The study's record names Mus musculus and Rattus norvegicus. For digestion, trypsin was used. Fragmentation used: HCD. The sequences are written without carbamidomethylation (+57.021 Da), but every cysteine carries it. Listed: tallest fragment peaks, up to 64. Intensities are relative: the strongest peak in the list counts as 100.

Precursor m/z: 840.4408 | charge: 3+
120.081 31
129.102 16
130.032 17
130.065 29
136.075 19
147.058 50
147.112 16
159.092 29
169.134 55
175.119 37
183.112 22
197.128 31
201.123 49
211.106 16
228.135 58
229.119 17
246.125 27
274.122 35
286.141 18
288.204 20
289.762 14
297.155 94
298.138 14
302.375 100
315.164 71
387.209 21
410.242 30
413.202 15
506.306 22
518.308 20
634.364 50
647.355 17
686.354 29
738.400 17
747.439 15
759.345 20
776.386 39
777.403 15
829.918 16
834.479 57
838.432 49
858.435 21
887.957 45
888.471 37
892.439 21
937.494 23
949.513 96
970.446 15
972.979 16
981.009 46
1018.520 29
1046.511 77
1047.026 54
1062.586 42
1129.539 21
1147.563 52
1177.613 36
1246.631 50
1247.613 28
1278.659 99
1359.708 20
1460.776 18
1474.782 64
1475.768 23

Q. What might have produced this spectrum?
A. INSIMSVVTNTLVEELEESQRK (0.99)

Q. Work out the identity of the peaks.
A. 129.102 = y1-H2O, 147.112 = y1, 211.106 = b2-NH3, 228.135 = b2, 297.155 = b3-H2O, 298.138 = b3-NH3, 315.164 = b3, 410.242 = b4-H2O, 518.308 = y4, 647.355 = y5, 759.345 = y6-NH3, 776.386 = y6, 777.403 = y6 iso1, 829.918 = y14-NH3²⁺, 838.432 = y14²⁺, 887.957 = y15²⁺, 888.471 = y15²⁺ iso1, 937.494 = y16²⁺, 981.009 = y17²⁺, 1018.520 = y8, 1046.511 = y18²⁺, 1047.026 = y18²⁺ iso1, 1129.539 = y9-H2O, 1147.563 = y9, 1246.631 = y10, 1359.708 = y11, 1460.776 = y12

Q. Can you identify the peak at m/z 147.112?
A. What appears at m/z 147.112 is y1, namely the last residue (K), charge 1+.

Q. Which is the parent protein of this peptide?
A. Sodium channel protein type 8 subunit alpha (Scn8a, Q9WTU3, Mus musculus), residues 695 to 716 (shared; other genes: 1).

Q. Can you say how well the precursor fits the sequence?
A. Calc. m/z 840.4389, error +2.3 ppm.

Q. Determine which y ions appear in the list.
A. y1, y4, y5, y6, y8, y9, y10, y11, y12, y14, y15, y16, y17 and y18.